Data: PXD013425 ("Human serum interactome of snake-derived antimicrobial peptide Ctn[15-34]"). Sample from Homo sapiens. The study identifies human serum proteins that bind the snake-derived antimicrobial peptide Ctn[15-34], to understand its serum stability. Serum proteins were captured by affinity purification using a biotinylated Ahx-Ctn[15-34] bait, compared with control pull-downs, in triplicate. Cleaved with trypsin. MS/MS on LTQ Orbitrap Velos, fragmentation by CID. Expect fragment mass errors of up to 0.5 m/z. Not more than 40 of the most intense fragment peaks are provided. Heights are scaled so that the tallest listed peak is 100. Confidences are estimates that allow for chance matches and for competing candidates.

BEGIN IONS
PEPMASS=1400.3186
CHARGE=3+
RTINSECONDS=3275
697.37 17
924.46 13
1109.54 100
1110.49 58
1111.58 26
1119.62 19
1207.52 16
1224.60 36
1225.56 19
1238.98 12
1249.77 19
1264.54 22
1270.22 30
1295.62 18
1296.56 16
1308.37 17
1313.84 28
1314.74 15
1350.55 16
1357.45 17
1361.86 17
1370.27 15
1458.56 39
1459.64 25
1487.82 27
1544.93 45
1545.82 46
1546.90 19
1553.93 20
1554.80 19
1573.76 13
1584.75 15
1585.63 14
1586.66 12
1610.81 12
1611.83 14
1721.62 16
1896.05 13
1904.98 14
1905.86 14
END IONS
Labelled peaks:
y6 697.37
y8 +NI 924.46
y10 +GK 1109.54
y11 +N[+0.9840] 1224.60
y12 +A 1295.62
y13 +Y 1458.56
y21(2+) 1238.98
y27(2+) 1610.81
y32(3+) 1270.22
b13 1584.75
b20(2+) 1249.77
b21(2+) +Q 1313.84
b22(2+) +I 1370.27
b25(2+) +YAN[+0.9840] 1544.93
y11-NH3 1207.52
y10+i 1110.49
y11+i 1225.56
y12+i 1296.56
y13+i 1459.64
b13+i 1585.63
Candidate: FLEPFDIDDHQQVHC[+57.0215]PYDQLQIYAN[+0.9840]GKNIGEFC[+57.0215]GK via the M+2 peak (0.85)
Chemical formula: C187H270N48O59S2; Calculated mass: 4195.9044 Da; Share of listed intensity explained: 59%; Taxon: Homo sapiens; Observed mass: 4197.934 Da (M+2 peak)